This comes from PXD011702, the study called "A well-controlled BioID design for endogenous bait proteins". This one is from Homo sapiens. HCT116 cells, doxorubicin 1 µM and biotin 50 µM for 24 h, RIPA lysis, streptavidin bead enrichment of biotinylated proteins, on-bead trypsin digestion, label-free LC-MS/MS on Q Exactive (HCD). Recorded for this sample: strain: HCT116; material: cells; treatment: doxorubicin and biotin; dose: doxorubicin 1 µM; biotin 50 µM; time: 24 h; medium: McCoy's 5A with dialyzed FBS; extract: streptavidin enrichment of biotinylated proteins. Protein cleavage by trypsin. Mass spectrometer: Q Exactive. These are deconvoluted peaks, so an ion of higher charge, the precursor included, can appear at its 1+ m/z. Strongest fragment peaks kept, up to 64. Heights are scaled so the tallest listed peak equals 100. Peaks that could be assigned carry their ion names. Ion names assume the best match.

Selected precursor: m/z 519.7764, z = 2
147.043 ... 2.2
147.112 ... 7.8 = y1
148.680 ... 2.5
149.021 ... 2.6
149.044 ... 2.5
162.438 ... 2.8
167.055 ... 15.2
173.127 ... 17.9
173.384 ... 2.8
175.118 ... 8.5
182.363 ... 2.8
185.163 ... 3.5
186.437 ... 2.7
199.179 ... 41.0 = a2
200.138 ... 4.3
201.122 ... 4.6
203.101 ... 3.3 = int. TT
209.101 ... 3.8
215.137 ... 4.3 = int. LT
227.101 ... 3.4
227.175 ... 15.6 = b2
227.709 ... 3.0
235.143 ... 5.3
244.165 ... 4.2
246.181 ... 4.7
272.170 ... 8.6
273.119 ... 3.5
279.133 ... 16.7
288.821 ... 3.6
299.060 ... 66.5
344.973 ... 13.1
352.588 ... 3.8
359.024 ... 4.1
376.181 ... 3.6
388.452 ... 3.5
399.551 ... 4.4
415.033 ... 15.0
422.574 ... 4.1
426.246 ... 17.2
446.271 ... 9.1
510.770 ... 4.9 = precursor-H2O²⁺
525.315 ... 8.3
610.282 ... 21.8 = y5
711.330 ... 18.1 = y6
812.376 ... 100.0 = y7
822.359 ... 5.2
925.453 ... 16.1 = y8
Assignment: ILTTGENYK, 75%; alternatively ILTGEQSYK, 25%
More than one peptide fits the precursor and some of the fragments.
Observed mass: 1037.538 Da